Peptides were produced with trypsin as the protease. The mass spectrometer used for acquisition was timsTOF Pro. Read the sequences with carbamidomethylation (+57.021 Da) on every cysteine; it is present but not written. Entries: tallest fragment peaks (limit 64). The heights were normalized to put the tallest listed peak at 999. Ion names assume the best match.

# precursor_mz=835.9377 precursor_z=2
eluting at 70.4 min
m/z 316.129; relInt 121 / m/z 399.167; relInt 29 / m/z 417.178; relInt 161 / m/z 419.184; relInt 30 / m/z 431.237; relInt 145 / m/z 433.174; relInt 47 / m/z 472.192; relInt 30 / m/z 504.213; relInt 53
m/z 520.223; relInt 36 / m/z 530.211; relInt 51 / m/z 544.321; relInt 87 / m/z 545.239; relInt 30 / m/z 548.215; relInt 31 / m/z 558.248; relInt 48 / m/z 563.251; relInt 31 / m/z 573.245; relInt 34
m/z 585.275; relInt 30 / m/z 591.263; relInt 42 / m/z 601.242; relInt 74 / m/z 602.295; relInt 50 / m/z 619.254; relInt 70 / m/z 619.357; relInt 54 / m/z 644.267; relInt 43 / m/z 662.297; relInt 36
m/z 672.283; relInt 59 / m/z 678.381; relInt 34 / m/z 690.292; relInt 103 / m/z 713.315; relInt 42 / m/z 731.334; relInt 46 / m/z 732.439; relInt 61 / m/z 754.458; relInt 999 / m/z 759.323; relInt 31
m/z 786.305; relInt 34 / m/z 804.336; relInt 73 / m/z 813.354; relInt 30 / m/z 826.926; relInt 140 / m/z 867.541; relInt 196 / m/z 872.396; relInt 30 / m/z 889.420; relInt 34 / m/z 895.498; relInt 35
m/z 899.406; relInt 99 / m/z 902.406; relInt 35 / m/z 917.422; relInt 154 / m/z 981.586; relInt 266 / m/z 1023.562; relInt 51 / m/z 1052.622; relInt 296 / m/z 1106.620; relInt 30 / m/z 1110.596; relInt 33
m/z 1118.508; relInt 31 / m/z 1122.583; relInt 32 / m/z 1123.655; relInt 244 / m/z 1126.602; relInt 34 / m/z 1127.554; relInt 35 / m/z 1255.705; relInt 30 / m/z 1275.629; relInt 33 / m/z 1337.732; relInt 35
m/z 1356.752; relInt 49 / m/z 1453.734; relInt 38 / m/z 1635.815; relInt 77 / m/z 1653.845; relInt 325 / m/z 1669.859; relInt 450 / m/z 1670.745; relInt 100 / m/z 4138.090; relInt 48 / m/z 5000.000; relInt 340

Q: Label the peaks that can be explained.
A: {"431.237": "y3 +QQR", "544.321": "y4 +I", "754.458": "y6 +PI", "867.541": "y7 +L", "981.586": "y8 +N", "1052.622": "y9 +A", "1123.655": "y10 +A", "678.381": "y12²⁺ +TM", "316.129": "b2 +WE", "417.178": "b3 +T", "548.215": "b4 +M", "619.254": "b5 +A", "690.292": "b6 +A", "804.336": "b7 +N", "917.422": "b8 +L", "1127.554": "b10 +PI", "1337.732": "y12-H2O", "399.167": "b3-H2O", "530.211": "b4-H2O", "601.242": "b5-H2O", "672.283": "b6-H2O", "899.406": "b8-H2O", "520.223": "a4", "591.263": "a5", "662.297": "a6", "889.420": "a8", "826.926": "prec-H2O²⁺", "433.174": "int. ETMA"}

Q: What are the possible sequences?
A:
1) WETMAANLPIIQQR, probability 98%

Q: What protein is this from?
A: Dynactin subunit 2 (EDS130_LOCUS21149, A0A814QPH3, Adineta ricciae), residues 297 to 310 (shared; other genes: 5).

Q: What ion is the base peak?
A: Peak at m/z 754.458, assigned y6: the last 6 residues (PIIQQR), charge 1+.

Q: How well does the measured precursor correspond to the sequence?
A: Theoretical m/z = 835.9378, thus error = -0.1 ppm.